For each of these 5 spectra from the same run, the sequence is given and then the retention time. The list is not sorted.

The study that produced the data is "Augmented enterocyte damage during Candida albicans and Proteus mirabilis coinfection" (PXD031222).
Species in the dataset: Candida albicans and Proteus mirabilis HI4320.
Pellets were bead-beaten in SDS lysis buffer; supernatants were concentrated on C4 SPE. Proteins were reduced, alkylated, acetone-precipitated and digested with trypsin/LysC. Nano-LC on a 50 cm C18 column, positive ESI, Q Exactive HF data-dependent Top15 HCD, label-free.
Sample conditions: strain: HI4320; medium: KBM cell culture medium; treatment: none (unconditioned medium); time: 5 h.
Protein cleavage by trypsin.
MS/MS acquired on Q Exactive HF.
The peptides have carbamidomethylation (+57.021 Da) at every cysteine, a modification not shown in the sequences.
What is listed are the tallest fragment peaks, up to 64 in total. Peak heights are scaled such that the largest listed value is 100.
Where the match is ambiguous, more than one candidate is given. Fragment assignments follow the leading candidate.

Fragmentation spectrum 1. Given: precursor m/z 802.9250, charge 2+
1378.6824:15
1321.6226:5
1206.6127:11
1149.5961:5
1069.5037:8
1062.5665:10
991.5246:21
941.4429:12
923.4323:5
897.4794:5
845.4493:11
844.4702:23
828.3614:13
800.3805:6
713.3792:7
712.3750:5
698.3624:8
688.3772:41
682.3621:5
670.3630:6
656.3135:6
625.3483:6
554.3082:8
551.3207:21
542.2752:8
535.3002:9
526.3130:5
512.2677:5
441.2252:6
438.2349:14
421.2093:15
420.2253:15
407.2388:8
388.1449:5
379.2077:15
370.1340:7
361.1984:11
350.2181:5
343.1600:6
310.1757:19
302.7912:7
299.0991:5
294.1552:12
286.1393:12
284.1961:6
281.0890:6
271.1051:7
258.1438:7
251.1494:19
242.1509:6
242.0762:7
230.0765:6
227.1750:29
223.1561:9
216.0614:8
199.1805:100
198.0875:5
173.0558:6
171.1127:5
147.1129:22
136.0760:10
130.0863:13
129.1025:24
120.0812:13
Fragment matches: y1 at 147.1129, y2 at 310.1757, y3 at 438.2349, y4 at 551.3207, y5 at 688.3772, y7 at 844.4702, y8 at 991.5246, y9 at 1062.5665, y10 at 1149.5961, y11 at 1206.6127, y13 at 1378.6824, b2 at 227.1750, b3 at 284.1961, y1-H2O at 129.1025, y1-NH3 at 130.0863, y3-H2O at 420.2253, y3-NH3 at 421.2093, b9-H2O at 800.3805, a2 at 199.1805, internal-LG at 171.1127, internal-GD at 173.0558, internal-HL-CO at 223.1561, internal-GDG at 230.0765, internal-LQ at 242.1509, internal-HL at 251.1494, internal-LGD at 286.1393, internal-GVH at 294.1552, internal-LGDG at 343.1600, internal-VHL at 350.2181, internal-HLQ at 379.2077, internal-GVHL at 407.2388, internal-FGVH at 441.2252, internal-HLQY at 542.2752, imm(F) at 120.0812, imm(Y) at 136.0760
Peptide candidates:
1. LLGDGSAFGVHLQYK 0.99
tR = 95.5 min

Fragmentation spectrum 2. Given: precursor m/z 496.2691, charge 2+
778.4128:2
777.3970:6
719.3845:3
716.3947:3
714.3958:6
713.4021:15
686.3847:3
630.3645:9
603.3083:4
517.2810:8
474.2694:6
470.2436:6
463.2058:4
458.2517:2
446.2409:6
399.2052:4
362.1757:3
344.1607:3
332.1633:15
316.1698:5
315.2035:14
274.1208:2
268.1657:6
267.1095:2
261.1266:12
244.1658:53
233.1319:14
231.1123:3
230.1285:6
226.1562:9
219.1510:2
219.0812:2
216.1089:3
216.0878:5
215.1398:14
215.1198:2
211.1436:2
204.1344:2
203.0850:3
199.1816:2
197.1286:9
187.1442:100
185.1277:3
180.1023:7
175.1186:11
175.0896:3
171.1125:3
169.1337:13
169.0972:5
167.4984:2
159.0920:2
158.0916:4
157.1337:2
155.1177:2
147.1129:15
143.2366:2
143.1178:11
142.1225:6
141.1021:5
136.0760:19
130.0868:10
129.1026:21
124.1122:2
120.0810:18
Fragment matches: y1 at 147.1129, y2 at 244.1658, y3 at 315.2035, y4 at 446.2409, y5 at 517.2810, y6 at 630.3645, y7 at 777.3970, b2 at 215.1398, b3 at 362.1757, y1-H2O at 129.1026, y1-NH3 at 130.0868, y2-H2O at 226.1562, y7-CH4SO at 713.4021, b2-H2O at 197.1286, b3-H2O at 344.1607, a2 at 187.1442, internal-AP-CO at 141.1021, internal-LA-CO at 157.1337, internal-AP at 169.0972, internal-AM-CO at 175.0896, internal-LA at 185.1277, internal-AM at 203.0850, internal-LM[Oxidation]-CO at 233.1319, internal-LM[Oxidation] at 261.1266, internal-AMA at 274.1208, internal-LAM at 316.1698, internal-M[Oxidation]LA at 332.1633, internal-M[Oxidation]LAM at 463.2058
Peptide candidates:
1. TLM[Oxidation]LAMAPK 0.99
tR = 52.0 min

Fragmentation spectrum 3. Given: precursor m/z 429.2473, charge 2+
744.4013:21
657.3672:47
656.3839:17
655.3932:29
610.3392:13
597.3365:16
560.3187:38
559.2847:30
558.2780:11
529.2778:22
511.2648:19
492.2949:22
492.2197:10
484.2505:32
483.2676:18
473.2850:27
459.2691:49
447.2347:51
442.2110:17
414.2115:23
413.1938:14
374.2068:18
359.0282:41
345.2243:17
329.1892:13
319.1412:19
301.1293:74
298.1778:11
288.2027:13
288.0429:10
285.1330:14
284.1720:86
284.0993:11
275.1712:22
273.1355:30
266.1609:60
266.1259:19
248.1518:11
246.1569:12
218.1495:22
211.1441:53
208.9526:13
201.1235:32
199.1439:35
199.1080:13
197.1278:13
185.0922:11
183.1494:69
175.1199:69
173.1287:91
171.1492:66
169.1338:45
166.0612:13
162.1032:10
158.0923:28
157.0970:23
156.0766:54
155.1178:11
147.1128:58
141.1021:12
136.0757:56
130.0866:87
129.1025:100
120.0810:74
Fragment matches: y1 at 147.1128, y2 at 284.1720, y3 at 447.2347, y4 at 560.3187, y5 at 657.3672, y5++ at 329.1892, y6 at 744.4013, b2 at 201.1235, b3 at 298.1778, y1-H2O at 129.1025, y1-NH3 at 130.0866, y2-H2O at 266.1609, a2 at 173.1287, internal-PLY at 374.2068, internal-LYH at 414.2115, internal-PLYH at 511.2648, imm(Y) at 136.0757
Peptide candidates:
1. ISPLYHK 0.99
tR = 21.6 min

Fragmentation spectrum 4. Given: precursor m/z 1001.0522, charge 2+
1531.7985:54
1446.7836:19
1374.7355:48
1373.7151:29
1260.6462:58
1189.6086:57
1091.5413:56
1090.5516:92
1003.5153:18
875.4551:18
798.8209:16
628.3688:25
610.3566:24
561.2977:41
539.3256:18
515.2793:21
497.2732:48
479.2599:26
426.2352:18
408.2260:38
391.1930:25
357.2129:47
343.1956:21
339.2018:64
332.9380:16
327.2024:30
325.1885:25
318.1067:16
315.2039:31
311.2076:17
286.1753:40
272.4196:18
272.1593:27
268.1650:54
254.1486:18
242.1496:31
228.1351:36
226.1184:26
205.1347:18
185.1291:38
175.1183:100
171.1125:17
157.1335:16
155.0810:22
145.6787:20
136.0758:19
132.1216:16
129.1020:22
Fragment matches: y1 at 175.1183, y3 at 391.1930, y5 at 561.2977, y8 at 875.4551, y9 at 1003.5153, y10 at 1090.5516, y11 at 1189.6086, y12 at 1260.6462, y13 at 1373.7151, y15 at 1531.7985, b2 at 185.1291, b3 at 286.1753, b4 at 357.2129, b7 at 628.3688, b3-H2O at 268.1650, b4-H2O at 339.2018, b6-H2O at 539.3256, b7-H2O at 610.3566, a2 at 157.1335, internal-AV at 171.1125, internal-AIS-H2O at 254.1486, internal-AIS at 272.1593, internal-AISA at 343.1956
Peptide candidates:
1. LATAISALAVSQTNVGITDR 0.99
tR = 126.8 min

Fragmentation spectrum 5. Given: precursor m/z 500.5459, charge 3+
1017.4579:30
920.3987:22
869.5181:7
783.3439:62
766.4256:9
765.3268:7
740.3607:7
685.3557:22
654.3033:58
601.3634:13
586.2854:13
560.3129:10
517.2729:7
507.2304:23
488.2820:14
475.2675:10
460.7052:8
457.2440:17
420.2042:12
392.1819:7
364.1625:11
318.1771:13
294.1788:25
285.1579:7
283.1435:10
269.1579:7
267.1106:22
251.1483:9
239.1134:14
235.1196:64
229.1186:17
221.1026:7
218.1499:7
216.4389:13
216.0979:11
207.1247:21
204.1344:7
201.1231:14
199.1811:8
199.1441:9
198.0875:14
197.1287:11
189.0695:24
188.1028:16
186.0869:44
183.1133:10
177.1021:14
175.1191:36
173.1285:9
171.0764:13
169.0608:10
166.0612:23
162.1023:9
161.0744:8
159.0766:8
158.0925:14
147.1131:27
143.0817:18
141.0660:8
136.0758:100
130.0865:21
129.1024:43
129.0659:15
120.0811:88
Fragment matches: y1 at 175.1191, y4 at 420.2042, y5 at 507.2304, y6 at 654.3033, y7 at 783.3439, y7++ at 392.1819, y8 at 920.3987, y8++ at 460.7052, y9 at 1017.4579, b2 at 189.0695, y1-NH3 at 158.0925, y7-H2O at 765.3268, a2 at 161.0744, internal-PH-CO at 207.1247, internal-PH at 235.1196, internal-HE-CO at 239.1134, internal-HE at 267.1106, internal-PHE at 364.1625, imm(F) at 120.0811, imm(Y) at 136.0758
Peptide candidates:
1. MGMYPHEFSGGMR 0.99
tR = 53.2 min